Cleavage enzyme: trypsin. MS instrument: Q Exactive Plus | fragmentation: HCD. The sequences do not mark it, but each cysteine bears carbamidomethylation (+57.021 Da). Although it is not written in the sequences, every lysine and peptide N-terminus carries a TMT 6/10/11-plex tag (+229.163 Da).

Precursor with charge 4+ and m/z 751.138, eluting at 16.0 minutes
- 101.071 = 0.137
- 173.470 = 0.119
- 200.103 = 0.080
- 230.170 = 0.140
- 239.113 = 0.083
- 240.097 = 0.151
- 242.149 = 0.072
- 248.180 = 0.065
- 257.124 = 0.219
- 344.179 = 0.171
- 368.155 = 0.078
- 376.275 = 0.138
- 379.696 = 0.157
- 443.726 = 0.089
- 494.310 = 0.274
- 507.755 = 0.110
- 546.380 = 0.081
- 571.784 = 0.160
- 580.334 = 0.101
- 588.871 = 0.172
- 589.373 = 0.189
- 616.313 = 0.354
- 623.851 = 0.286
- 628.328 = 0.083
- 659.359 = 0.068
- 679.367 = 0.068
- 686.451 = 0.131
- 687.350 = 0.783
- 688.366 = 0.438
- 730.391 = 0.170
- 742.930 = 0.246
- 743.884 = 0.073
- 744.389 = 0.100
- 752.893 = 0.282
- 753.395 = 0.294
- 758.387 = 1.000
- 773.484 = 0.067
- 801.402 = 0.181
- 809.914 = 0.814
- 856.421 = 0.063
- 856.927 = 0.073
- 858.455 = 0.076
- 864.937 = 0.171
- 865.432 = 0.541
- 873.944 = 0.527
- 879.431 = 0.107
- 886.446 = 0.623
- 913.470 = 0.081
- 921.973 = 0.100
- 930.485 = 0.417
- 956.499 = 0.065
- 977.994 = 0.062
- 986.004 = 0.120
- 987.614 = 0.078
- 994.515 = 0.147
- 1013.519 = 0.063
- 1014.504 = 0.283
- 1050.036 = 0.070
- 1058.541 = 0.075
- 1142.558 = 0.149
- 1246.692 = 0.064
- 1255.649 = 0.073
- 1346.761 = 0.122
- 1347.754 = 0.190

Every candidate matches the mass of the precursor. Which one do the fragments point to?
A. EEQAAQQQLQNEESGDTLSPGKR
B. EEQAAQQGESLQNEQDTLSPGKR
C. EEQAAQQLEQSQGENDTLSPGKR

Choice A (EEQAAQQQLQNEESGDTLSPGKR). The b and y ions that match come to 21 for A, 11 for B and 11 for C.

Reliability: 99%
Interpreted peaks:
101.071: immonium Q
200.103: int QA
230.170: whole tag
242.149: int QL
257.124: int QQ
494.310: y7++
580.334: y9++
616.313: b3
623.851: y10++
659.359: a4
679.367: y11-H2O++
686.451: y4
687.350: b4
688.366: y11++
730.391: a5
743.884: y12-H2O++
744.389: y12-H2O++ M+1
752.893: y12++
753.395: y12++ M+1
758.387: b5
773.484: y5
801.402: y13-NH3++
809.914: y13++
858.455: a6
864.937: y14-H2O++
865.432: y14-NH3++
873.944: y14++
886.446: b6
921.973: y15-NH3++
930.485: y15++
986.004: y16-NH3++
987.614: y7
994.515: y16++
1014.504: b7
1050.036: y17-NH3++
1058.541: y17++
1142.558: b8
1246.692: y10
1255.649: b9